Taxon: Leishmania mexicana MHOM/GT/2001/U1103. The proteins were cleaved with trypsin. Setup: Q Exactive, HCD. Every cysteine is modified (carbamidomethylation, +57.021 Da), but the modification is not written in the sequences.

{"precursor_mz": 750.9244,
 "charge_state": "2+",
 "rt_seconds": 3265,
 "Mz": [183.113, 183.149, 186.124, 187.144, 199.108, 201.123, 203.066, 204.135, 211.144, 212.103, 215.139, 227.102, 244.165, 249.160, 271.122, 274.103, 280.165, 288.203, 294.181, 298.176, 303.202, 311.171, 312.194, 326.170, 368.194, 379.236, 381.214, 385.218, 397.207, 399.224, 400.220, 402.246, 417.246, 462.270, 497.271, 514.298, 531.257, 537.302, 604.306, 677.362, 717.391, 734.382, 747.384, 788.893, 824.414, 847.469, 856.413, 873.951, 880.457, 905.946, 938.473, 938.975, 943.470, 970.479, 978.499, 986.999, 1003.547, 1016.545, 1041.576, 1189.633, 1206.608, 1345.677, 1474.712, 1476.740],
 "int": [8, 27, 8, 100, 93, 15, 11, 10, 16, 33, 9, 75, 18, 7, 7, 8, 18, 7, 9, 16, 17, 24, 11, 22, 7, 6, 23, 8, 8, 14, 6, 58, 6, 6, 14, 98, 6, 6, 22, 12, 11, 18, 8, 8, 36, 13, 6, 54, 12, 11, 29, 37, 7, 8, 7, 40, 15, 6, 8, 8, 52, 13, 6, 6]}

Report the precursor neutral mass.
Take the m/z, subtract 1.00728, multiply what remains by 2, and you get 1499.834 Da.

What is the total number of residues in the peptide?
The peptide is 15 residues long.

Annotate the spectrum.
y2-H2O = 186.124; b2 = 199.108; y2 = 204.135; internal PIS-H2O = 280.165; b3-H2O = 294.181; internal PIS = 298.176; y3 = 303.202; internal PNV = 311.171; b3 = 312.194; internal PNVG = 368.194; b4-H2O = 381.214; b4 = 399.224; y4-NH3 = 400.220; y4 = 417.246; y5-NH3 = 497.271; y5 = 514.298; b6-H2O = 537.302; y6 = 677.362; y7 = 734.382; y8 = 847.469; y10 = 1003.547

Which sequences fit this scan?
TPISVGVIGYPNVGK
ID confidence: confident
Likely interfering peptide: TIPEVAM[Oxidation]MRPTQYLSDNIR/3 at m/z 751.04, with b2 = 215.139; y2 = 288.203; y3 = 402.246; y5 = 604.306; y6 = 717.391; y7 = 880.457; y10 = 1206.608